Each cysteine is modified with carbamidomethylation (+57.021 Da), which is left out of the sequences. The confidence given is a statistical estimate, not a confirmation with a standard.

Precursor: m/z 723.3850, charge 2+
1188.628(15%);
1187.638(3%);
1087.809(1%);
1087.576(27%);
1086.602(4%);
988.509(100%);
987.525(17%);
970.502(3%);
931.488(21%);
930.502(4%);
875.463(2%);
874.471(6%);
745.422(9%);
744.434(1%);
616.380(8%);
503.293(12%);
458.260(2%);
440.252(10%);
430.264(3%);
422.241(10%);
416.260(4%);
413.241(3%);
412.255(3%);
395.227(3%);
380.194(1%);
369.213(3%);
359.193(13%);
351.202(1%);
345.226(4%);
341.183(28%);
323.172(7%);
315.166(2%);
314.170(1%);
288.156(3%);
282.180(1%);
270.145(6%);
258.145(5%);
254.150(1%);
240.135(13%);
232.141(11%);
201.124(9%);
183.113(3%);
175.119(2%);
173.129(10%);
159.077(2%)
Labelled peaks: 175.119 = y1 +R | 232.141 = y2 +G | 345.226 = y3 +I | 416.260 = y4 +A | 503.293 = y5 +S | 616.380 = y6 +I | 745.422 = y7 +Q(deam) | 874.471 = y8 +E | 931.488 = y9 +G | 988.509 = y10 +G | 1087.576 = y11 +V | 1188.628 = y12 +T | 159.077 = b2 +AS | 258.145 = b3 +V | 359.193 = b4 +T | 458.260 = b5 +V | 970.502 = y10-H2O | 240.135 = b3-H2O | 341.183 = b4-H2O | 440.252 = b5-H2O | 430.264 = a5 | 173.129 = int VT-CO | 183.113 = int VT-H2O | 201.124 = int VT | 270.145 = int SVT-H2O | 288.156 = int SVT | 315.166 = int TVGG
Interpretation: ASVTVGGEQ(deam)ISAIGR, probability 99%
Mods: deamidation on Q9 | Molecular formula: C60H104N18O23 | Calculated monoisotopic mass: 1444.7522 Da | Matched intensity: 83% | From protein: D-aminoacyl-tRNA deacylase 1 (DTD1, Q8TEA8) | Location: 11-25 | Species: Homo sapiens | Measured neutral mass: 1444.755 Da | Order not shown by the fragments: A1-S2

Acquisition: In terms of species, the sample is from Homo sapiens. The peptides come from proteins digested with trypsin. Ions fragmented via HCD.